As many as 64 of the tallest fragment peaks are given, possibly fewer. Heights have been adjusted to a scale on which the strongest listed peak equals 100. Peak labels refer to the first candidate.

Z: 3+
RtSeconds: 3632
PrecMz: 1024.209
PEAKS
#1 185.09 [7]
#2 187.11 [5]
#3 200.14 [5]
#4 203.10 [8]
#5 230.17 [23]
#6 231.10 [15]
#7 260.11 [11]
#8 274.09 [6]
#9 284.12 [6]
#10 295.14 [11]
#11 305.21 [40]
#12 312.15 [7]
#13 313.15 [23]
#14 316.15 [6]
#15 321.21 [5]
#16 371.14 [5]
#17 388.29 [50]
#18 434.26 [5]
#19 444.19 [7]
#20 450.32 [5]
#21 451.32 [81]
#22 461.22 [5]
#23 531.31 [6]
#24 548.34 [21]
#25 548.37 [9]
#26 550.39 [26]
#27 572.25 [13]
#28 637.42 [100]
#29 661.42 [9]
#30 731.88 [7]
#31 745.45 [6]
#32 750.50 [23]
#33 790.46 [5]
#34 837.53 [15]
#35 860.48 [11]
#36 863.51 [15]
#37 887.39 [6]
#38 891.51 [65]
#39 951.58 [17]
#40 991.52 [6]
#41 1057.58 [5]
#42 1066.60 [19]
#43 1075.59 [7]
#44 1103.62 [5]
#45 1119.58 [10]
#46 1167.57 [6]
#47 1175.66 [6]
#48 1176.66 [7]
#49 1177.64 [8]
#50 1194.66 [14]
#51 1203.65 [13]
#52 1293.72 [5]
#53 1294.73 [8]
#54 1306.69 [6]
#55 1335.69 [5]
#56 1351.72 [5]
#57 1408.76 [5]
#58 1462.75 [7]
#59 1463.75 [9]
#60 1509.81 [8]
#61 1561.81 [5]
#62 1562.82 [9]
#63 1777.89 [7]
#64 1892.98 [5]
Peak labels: 185.09 [int. PS], 187.11 [int. SV], 203.10 [a2], 231.10 [b2], 260.11 [int. QM], 295.14 [int. PSQ-H2O], 305.21 [intact tag], 313.15 [int. PSQ], 316.15 [int. VTD], 444.19 [int. PSQM], 451.32 [y1], 548.34 [int. DK(+304.21)], 550.39 [y2], 572.25 [int. PSQMQ], 637.42 [y3], 661.42 [int. IDK(+304.21)], 731.88 [b10 2+], 745.45 [int. K(+304.21)PSQ], 750.50 [y4], 790.46 [int. EIDK(+304.21)], 837.53 [y5], 863.51 [a5], 891.51 [b5], 951.58 [y6], 1057.58 [b7-H2O], 1066.60 [y7], 1075.59 [b7], 1175.66 [a8], 1176.66 [y8-H2O], 1177.64 [y8-NH3], 1194.66 [y8], 1203.65 [b8], 1293.72 [y9], 1294.73 [y9 iso1], 1408.76 [y10], 1462.75 [b10], 1463.75 [b10 iso1], 1509.81 [y11], 1561.81 [b11], 1562.82 [b11 iso1], 1777.89 [b13]
Putative peptide: TEIDK(+304.21)PSQMQVTDVQDNSISVK(+304.21) (prob. 99%)
PTMs: a TMTpro tag on K5 and a TMTpro tag on K22
Explained intensity: 77%
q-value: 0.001
Organism: Homo sapiens

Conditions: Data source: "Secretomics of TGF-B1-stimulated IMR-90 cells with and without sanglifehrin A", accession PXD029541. The material is from Homo sapiens. Conditions of this sample: strain: IMR-90; material: lung fibroblast culture supernatant (secretome); method: TMT multiplexed, Orbitrap Fusion Lumos; extract: tryptic peptides. Enzyme: trypsin.